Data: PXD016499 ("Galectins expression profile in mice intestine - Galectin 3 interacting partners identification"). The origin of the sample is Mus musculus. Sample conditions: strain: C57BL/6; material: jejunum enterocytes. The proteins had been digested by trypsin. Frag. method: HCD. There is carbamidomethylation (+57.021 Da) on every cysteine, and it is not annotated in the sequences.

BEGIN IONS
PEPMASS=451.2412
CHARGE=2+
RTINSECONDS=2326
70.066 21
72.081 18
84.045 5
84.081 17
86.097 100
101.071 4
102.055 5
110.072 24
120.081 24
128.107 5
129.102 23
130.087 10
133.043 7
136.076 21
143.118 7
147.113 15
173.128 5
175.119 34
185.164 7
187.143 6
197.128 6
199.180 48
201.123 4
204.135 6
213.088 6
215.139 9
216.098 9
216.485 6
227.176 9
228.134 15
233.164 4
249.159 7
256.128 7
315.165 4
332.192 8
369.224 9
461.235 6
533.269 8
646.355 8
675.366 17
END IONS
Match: (ac)-NVLAESAR, 0.35 / another sequence or form, 0.65
Identified fragments: 72.081 = V immonium; 84.045 = E-H2O immonium; 86.097 = L/I immonium; 102.055 = E immonium; 175.119 = y1; 228.134 = a2; 256.128 = b2; 315.165 = y6-NH3++; 533.269 = y5; 646.355 = y6